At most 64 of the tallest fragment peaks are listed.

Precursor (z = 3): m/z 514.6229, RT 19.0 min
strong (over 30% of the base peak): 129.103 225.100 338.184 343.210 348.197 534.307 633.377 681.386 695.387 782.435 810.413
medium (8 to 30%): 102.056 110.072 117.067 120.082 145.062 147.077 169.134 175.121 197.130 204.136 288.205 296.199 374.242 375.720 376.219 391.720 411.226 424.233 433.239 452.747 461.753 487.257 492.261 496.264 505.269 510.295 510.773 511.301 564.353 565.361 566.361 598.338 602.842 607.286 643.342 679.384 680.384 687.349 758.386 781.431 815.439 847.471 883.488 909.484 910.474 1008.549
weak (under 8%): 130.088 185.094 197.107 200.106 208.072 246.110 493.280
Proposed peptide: SHLPVVVDPSHGIGK
Conf.: 99%
Other possibilities: n/a
Mods: none
Molecular formula: C69H112N20O20
Theoretical neutral mass: 1540.8362 Da
Matched intensity: 57%
Cleavages seen: 10 of 14
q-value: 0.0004
Protein: 3-deoxy-D-arabinoheptulosonate-7-phosphate synthase (SAMN02745219_02016, A0A1M6HH23)
Measured neutral mass: 1540.847 Da
Labelled peaks:
mz,ion
110.072,imm(H)
129.103,y1-H2O
130.088,y1-NH3
169.134,internal PV-CO
185.094,internal PS
197.107,a2
197.130,internal PV
204.136,y2
225.100,b2
296.199,internal PVV
338.184,b3
348.197,y7++
374.242,y4
411.226,internal VVDP
492.261,internal PSHGI
496.264,y10-NH3++
510.295,internal PVVVD
511.301,y5
534.307,b5
598.338,y6
602.842,y12++
633.377,b6
695.387,y7
810.413,y8
847.471,b8
909.484,y9
1008.549,y10

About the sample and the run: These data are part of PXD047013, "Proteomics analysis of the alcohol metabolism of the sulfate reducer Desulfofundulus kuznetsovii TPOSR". The sample originates from Desulfofundulus sp. TPOSR. Sample conditions: strain: TPOSR (DSM 110707); genome: GCF_011393055.1; material: cells; time: mid-exponential phase. Proteolytic enzyme: trypsin. Which instrument and fragmentation? Orbitrap Exploris 480 and HCD.